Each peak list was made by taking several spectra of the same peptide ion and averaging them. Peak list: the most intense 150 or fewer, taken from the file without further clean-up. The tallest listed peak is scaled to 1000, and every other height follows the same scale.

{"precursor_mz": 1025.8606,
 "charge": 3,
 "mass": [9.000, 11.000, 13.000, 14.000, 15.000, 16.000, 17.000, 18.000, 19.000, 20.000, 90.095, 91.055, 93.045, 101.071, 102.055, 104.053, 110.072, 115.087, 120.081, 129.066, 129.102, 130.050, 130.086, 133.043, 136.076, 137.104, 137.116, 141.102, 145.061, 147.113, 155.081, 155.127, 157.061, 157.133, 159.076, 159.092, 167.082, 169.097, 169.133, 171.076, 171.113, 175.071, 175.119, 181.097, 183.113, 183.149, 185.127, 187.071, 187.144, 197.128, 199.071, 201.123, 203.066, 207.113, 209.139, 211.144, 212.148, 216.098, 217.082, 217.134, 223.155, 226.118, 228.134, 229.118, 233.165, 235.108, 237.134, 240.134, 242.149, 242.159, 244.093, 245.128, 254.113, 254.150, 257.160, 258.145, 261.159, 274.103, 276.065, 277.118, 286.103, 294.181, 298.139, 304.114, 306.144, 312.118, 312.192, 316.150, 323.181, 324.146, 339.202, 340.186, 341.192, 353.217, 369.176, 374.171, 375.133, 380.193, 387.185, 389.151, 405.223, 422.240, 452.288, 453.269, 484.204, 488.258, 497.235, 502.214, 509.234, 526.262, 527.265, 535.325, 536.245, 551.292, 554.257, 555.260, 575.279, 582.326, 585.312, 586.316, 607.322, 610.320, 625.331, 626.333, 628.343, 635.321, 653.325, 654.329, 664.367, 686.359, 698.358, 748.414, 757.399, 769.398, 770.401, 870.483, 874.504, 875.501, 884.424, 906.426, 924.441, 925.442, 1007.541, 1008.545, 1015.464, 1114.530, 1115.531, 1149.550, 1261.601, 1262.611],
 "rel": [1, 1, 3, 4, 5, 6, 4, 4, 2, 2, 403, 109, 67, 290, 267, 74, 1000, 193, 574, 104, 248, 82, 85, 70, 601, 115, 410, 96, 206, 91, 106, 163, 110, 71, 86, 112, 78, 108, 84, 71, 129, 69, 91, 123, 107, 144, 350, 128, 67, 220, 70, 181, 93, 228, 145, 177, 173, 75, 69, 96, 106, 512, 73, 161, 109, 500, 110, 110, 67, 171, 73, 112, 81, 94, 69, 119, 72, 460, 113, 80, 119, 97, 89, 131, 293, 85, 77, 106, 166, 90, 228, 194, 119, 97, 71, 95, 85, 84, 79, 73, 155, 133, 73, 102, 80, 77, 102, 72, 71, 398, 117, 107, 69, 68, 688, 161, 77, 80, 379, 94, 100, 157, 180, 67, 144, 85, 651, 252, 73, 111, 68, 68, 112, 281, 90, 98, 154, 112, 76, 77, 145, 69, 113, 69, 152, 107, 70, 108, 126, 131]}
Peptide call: SSELHVPSSPQ(deam)LITTPTLWHLATPFEGK(deam) (prob. 60%); alternatively none of these (prob. 40%)
Assignments: 102.055: immonium E; 110.072: immonium H; 120.081: immonium F; 130.086: y(1)-H2O; 157.061: b(2)-H2O; 159.076: y(3)-NH3 2+; 159.092: immonium W; 175.071: b(2); 286.103: b(3)-H2O; 294.181: PTL-H2O internal; 304.114: b(3); 312.192: PTL internal; 316.150: y(3)-H2O; 340.186: PQ(deam)L internal; 369.176: PSSP internal; 374.171: PFE internal; 380.193: ELH internal; 453.269: PQ(deam)LI internal; 526.262: a(5); 527.265: a(5) 13C; 536.245: b(5)-H2O; 554.257: b(5); 555.260: b(5) 13C; 625.331: a(6); 626.333: a(6) 13C; 635.321: b(6)-H2O; 653.325: b(6); 654.329: b(6) 13C; 748.414: PTLWHL internal; 906.426: b(9)-H2O; 924.441: b(9); 925.442: b(9) 13C

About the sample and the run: The biological material was derived from Escherichia coli. The data were collected using HCD fragmentation.